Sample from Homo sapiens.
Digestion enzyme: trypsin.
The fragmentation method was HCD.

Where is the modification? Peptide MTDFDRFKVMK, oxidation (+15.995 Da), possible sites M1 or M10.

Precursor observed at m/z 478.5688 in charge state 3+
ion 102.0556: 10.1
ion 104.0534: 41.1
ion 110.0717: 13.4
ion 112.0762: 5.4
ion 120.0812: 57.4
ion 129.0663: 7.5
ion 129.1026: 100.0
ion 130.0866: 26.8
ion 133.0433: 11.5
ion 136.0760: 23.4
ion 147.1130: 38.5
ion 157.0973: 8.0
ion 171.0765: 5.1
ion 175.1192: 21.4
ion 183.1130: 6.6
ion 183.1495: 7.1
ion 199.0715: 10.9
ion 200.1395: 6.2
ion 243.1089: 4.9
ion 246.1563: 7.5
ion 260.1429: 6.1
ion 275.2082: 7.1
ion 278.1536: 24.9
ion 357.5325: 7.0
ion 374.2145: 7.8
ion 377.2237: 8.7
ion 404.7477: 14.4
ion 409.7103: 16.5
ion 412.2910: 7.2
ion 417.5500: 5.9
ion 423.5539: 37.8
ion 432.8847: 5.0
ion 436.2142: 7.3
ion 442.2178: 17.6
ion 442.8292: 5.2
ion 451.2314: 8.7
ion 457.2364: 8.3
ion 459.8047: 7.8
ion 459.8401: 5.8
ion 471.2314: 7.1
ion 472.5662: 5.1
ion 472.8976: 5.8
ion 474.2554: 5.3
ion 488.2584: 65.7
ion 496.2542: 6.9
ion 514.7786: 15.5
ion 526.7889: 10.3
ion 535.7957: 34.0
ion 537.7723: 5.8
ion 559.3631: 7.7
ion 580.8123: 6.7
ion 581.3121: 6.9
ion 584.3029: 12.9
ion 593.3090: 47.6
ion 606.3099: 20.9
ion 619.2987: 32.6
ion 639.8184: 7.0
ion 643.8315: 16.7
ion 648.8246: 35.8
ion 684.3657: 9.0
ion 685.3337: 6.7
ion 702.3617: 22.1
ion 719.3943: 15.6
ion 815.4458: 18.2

The peptide is M(ox)TDFDRFKVMK, with the modification on M1. Ion evidence (y2 at 278.1536, y8 2+ at 535.7957 and y9 2+ at 593.3090) fits M1, not M10.

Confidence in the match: 0.99
Fragment assignments: {"129.1026": "y1-H2O", "120.0812": "immonium F", "593.3090": "y9 2+", "104.0534": "immonium M", "147.1130": "y1", "535.7957": "y8 2+", "130.0866": "y1-NH3", "278.1536": "y2", "643.8315": "y10 2+", "404.7477": "y6 2+", "584.3029": "y9-H2O 2+", "526.7889": "y8-H2O 2+", "377.2237": "y3", "457.2364": "precursor-CH4SO 3+", "357.5325": "y8 3+", "260.1429": "y2-H2O", "472.8976": "precursor-NH3 3+", "472.5662": "precursor-H2O 3+"}